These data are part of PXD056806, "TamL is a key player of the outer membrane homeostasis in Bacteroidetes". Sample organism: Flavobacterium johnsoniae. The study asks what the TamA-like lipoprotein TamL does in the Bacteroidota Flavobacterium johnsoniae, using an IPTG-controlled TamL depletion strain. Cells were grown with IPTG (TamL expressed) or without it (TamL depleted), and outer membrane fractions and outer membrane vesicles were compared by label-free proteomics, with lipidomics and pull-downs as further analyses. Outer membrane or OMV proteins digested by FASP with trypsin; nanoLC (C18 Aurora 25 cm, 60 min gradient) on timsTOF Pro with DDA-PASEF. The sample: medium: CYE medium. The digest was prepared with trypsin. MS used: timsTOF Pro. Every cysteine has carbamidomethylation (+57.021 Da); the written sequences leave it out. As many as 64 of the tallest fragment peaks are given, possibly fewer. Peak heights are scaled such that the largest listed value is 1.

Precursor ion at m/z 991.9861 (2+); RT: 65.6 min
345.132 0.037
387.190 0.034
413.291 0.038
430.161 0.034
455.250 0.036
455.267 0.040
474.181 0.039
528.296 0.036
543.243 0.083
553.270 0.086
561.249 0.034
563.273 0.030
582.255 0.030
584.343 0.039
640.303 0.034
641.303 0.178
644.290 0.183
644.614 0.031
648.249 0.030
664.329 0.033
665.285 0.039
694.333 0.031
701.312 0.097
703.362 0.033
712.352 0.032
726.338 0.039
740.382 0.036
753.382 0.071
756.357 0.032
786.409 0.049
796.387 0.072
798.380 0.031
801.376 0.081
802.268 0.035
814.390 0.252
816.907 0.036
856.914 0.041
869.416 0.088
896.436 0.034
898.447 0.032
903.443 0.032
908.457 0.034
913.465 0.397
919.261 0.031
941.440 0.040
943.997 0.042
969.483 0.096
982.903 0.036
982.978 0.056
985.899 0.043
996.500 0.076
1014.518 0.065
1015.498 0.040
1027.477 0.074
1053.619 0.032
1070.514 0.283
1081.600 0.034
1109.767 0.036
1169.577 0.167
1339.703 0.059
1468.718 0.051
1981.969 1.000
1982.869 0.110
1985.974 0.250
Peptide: GITDQEGIVTTDISNYTR (0.99)
Formula: C83H135N23O33 | Error: -0.8 ppm | Bond coverage: 10 of 17 | Protein match: TonB-linked outer membrane protein, SusC/RagA family (SAMN05444388_101374, A0A1M5GE35) | Species: Flavobacterium johnsoniae | Order taken from the database: G1-D4, T11-D12, N15-R18
Ion assignments: 553.270 y4, 640.303 y5, 753.382 y6, 969.483 y8, 1070.514 y9, 1169.577 y10, 1339.703 y12, 1468.718 y13, 387.190 b4, 644.290 b6, 701.312 b7, 814.390 b8, 913.465 b9, 1014.518 b10, 796.387 b8-H2O, 896.436 b9-NH3, 996.500 b10-H2O, 982.978 p-H2O^2, 430.161 int(DQEG), 474.181 int(TDQE)